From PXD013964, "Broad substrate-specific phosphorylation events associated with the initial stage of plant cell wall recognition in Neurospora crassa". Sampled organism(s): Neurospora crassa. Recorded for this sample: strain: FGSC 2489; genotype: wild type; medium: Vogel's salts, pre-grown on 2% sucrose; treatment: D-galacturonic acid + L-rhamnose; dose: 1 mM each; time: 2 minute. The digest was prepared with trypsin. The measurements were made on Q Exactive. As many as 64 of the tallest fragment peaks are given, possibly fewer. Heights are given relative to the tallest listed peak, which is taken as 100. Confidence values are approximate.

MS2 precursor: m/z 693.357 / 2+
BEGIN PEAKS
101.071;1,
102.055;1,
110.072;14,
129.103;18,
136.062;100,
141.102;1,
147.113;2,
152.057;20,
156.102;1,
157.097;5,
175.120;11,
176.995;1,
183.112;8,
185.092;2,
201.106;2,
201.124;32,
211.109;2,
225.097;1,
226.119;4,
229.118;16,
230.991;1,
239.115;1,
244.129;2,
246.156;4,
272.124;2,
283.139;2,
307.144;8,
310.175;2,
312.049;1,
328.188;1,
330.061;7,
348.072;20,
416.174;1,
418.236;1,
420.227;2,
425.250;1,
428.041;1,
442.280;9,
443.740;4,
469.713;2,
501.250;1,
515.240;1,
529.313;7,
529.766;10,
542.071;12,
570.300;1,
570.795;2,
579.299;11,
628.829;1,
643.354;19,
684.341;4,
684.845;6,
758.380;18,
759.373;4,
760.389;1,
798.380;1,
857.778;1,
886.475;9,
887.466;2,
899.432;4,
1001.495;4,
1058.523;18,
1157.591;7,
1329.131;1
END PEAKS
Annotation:
175.120: y1
246.156: y2
442.280: y4
529.313: y5
643.354: y6
758.380: y7
886.475: y8
443.740: y8++
1001.495: y9
501.250: y9++
1058.523: y10
529.766: y10++
1157.591: y11
579.299: y11++
628.829: y12++
229.118: b2
328.188: b3
425.250: y4-NH3
570.300: y11-H2O++
211.109: b2-H2O
310.175: b3-H2O
102.055: a1
201.124: a2
684.341: p-H2O++
684.845: p-NH3++
129.103: internal-VG-CO
157.097: internal-VG
185.092: internal-SP
244.129: internal-DK
272.124: internal-VGD
Possible identities: {"EVVGDKDNSPVAR": "very high, 99%"}
Elemental formula: C57H96N18O22
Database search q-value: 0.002
From protein: Curved DNA-binding protein (NCU00422, U9W548)
Position in protein: 327-339
Peptide ends: one end was not made by the enzyme
Order not shown by the fragments: P10-V11